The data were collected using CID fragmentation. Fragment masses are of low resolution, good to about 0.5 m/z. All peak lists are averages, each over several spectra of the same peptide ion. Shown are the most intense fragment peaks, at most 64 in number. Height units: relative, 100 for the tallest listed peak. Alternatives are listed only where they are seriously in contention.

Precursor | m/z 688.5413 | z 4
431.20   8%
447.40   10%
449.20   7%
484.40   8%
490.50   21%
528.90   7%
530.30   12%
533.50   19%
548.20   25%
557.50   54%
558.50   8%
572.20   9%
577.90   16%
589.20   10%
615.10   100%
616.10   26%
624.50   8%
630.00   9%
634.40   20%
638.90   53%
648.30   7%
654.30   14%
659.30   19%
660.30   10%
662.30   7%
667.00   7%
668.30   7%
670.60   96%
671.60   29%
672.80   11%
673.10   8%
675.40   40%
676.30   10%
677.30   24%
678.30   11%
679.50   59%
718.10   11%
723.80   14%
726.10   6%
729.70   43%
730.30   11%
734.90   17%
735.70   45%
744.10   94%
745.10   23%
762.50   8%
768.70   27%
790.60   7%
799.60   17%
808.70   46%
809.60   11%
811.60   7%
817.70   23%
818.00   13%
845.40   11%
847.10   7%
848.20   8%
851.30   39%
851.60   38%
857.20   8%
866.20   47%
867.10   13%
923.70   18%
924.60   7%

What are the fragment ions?
744.10 [y12^2+] | 679.50 [y11^2+] | 557.50 [y9^2+] | 866.20 [y14^2+] | 808.70 [y13^2+] | 851.30 [y21^3+] | 548.20 [b5] | 677.30 [b6] | 659.30 [b6-H2O] | 923.70 [y15^2+] | 530.30 [b5-H2O] | 678.30 [b6 isotope] | 660.30 [b6-H2O isotope] | 528.90 [y8^2+]

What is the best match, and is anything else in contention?
SLTM[+15.9949]VEDNDDEEEDGDELLHHHR
Conf.: confident, 99%

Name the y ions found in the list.
y8, y9, y11, y12, y13, y14, y15 and y21.

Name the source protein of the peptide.
Prelamin-A/C (Lmna, P48679), residues 546 to 568.

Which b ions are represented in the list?
b5 and b6.

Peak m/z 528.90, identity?
m/z 528.90 is assigned as y8^2+, that is, the last 8 residues (DELLHHHR), charge 2+.